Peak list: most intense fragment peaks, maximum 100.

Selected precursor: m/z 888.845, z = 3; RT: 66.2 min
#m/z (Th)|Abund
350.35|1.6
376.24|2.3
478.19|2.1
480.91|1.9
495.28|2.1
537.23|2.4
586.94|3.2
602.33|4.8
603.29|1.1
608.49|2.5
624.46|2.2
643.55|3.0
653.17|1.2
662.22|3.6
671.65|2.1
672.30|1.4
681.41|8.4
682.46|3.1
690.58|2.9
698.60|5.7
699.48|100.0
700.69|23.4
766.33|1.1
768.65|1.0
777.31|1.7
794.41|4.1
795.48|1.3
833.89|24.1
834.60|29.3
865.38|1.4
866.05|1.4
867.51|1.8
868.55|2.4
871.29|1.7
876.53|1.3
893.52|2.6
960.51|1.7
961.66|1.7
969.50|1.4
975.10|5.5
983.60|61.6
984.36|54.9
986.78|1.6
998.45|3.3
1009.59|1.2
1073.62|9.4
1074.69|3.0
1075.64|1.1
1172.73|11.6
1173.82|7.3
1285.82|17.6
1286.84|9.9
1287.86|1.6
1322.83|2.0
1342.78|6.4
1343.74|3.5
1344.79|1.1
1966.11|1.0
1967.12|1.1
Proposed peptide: [TMT6plex]-M[Oxidation]TPSNIAIVLGPNLLWPPEK[TMT6plex]
Estimated confidence: 0.99
Lower-ranked matches: n/a
Calculated monoisotopic mass: 2663.5126 Da
Bond coverage: 9 of 19
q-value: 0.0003
Neutral mass: 2663.513 Da
Residues the ladder does not order: M1-T2, P3-I8, P12-L14, L15-W16, P18-E19
Annotation: 699.48 = y4; 983.60 = b16++; 833.89 = b14++; 1285.82 = b10; 1172.73 = b9; 1286.84 = b10 isotope; 1073.62 = b8; 681.41 = y4-H2O or y10-H2O++; 1173.82 = b9 isotope; 1342.78 = b11; 602.33 = y3; 1343.74 = b11 isotope; 998.45 = y6; 586.94 = b9++; 643.55 = b10++; 1074.69 = b8 isotope; 690.58 = y10++; 868.55 = y5-NH3; 376.24 = y1; 478.19 = b2; 1322.83 = y9; 603.29 = y3 isotope; 1967.12 = b16 isotope; 1966.11 = b16

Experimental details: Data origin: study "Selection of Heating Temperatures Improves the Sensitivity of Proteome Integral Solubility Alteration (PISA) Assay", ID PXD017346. The sample under study is from Homo sapiens. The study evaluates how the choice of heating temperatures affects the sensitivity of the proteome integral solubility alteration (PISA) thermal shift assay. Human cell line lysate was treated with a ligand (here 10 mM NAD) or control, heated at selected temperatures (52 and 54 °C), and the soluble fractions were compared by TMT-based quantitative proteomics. Sample conditions: material: cell line lysate. Proteins were digested with trypsin. Data were collected with CID fragmentation on Orbitrap Fusion. The fragment scans are low resolution (about ±0.5 m/z).